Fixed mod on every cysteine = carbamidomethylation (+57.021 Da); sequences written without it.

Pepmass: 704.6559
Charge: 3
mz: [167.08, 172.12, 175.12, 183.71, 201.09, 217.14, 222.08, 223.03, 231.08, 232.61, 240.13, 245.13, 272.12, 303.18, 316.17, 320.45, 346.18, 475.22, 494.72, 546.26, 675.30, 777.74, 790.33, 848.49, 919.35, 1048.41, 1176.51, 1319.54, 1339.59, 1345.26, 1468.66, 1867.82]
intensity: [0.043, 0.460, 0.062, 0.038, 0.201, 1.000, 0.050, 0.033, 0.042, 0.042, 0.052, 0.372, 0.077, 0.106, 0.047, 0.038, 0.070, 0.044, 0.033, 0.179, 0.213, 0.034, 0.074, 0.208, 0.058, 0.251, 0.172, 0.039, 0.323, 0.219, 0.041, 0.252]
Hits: {"MLAEAEKYKEEDEAEGNR": 0.99}
Precursor error: -0.9 ppm
Bonds covered: 11 of 17
From protein: Hsp70-like protein (BJF96_g302, A0A2J8E5I6)
Protein positions: 520-537
Organism: Verticillium dahliae
Observed mass: 2110.946 Da
Order taken from the database: M1-L2, E4-K7, G16-N17
Annotation: {"y1 +R": 175.12, "y3 +GN": 346.18, "y4 +E": 475.22, "y5 +A": 546.26, "y6 +E": 675.30, "y7 +D": 790.33, "y9 +EE": 1048.41, "y10 +K": 1176.51, "y11 +Y": 1339.59, "y16": 1867.82, "b2 +ML": 245.13, "b3 +A": 316.17, "a2": 217.14, "internal AE": 201.09, "internal AEA": 272.12}

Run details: organism=Verticillium dahliae JR2. The study characterises the four velvet proteins of the plant-pathogenic fungus Verticillium dahliae (Vel1, Vel2, Vel3, Vos1) in development, secondary metabolism and tomato infection. For the proteomics part, GFP-tagged velvet proteins were affinity-purified from vegetative mycelium with GFP-Trap beads and compared with free GFP and wild-type controls to find interaction partners. Sample conditions: strain: JR2; material: mycelium; medium: potato dextrose medium; time: 72 h growth; extract: GFP-Trap affinity pull-down. Enzymatic digestion was performed using trypsin. Analysis was carried out on Q Exactive HF. Fragment peaks have been charge-reduced to 1+ wherever their charge could be determined.